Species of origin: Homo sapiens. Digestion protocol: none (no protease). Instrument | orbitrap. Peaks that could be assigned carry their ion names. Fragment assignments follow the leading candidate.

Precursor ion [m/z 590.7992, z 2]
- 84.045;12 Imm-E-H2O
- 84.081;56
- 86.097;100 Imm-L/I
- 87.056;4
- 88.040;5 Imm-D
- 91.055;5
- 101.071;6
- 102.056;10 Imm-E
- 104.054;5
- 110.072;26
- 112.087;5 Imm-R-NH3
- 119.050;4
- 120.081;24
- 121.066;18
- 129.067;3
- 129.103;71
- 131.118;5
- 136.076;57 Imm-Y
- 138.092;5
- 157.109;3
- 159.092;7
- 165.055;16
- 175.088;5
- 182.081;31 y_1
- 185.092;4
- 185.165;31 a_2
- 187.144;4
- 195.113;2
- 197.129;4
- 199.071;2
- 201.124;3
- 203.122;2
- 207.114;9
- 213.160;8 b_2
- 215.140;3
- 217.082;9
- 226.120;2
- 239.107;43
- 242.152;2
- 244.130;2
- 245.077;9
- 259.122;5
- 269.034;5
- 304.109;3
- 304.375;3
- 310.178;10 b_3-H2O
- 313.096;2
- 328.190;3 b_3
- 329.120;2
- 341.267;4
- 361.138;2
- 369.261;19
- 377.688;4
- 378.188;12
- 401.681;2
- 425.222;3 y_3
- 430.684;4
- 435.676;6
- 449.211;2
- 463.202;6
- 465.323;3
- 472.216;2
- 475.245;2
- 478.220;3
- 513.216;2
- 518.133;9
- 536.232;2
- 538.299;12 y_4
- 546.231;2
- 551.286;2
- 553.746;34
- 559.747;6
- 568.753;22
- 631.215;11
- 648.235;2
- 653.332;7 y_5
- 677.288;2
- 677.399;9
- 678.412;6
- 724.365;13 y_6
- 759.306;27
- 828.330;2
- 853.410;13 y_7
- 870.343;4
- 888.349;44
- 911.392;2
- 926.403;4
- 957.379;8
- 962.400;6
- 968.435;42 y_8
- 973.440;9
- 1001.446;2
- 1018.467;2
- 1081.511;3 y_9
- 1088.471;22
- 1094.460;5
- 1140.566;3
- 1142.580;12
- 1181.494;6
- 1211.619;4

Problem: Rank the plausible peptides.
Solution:
  VLDEADLSRY (near certain)